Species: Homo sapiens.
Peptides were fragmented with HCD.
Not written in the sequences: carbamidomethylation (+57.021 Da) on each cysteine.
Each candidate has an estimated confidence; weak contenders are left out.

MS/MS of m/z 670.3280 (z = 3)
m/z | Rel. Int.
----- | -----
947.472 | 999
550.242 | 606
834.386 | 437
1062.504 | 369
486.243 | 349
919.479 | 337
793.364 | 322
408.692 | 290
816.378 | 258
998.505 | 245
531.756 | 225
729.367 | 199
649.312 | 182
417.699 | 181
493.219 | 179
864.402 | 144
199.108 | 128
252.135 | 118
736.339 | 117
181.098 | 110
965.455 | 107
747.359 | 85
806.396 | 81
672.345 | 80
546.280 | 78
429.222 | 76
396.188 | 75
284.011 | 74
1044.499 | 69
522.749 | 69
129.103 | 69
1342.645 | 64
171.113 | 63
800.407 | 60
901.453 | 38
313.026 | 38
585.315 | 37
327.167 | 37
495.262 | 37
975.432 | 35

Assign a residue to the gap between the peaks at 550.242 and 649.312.
Subtraction gives 99.070, which matches the residue mass of valine (V) (99.068).

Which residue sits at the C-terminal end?
Arginine (R).

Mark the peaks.
493.22  y5
550.24  y6
649.31  y7
736.34  y8
793.36  y9
864.40  y10
965.46  y11
1062.50  y12
531.76  y12++
546.28  b5
747.36  b7
834.39  b8
417.70  b8++
947.47  b9
429.22  y5-CH4SO
486.24  y6-CH4SO
585.32  y7-CH4SO
672.35  y8-CH4SO
729.37  y9-CH4SO
800.41  y10-CH4SO
901.45  y11-CH4SO
998.51  y12-CH4SO
1044.50  y12-H2O
522.75  y12-H2O++
816.38  b8-H2O
408.69  b8-H2O++
1342.65  b14-H2O
806.40  a8
919.48  a9
171.11  PT-CO internal
181.10  PT-H2O internal
199.11  PT internal
327.17  PTAG internal

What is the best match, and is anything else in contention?
- RGFGQSNSLPTAGSVGGGM(+15.99)GR - high

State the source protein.
Protein Smaug homolog 1 (SAMD4A, Q9UPU9), residues 573 to 593.

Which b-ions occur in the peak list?
b5, b7, b8 and b9.